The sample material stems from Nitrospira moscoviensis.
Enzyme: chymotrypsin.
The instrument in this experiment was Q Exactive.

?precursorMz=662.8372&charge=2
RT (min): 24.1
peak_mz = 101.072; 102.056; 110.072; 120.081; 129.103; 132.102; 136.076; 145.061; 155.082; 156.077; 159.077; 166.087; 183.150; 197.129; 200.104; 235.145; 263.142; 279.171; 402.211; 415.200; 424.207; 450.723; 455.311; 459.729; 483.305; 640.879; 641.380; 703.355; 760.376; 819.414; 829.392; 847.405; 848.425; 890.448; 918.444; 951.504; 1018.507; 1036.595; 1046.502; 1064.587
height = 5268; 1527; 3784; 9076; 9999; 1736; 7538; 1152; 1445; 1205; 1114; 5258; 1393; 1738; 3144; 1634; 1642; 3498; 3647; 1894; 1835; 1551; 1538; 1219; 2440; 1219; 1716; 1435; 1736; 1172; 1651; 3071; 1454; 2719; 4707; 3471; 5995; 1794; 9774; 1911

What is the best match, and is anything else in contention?
SGTRPGFGSAQIF [99%]

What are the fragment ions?
101.072 is imm Q, 120.081 is imm F, 145.061 is b2, 155.082 is internal PG, 159.077 is internal GT, 166.087 is y1, 200.104 is internal AQ, 279.171 is y2, 402.211 is b4, 415.200 is b9-H2O++, 424.207 is b9++, 450.723 is b10-H2O++, 459.729 is b10++, 703.355 is b7, 760.376 is b8, 819.414 is a9, 829.392 is b9-H2O, 847.405 is b9, 890.448 is a10, 918.444 is b10, 1018.507 is a11, 1046.502 is b11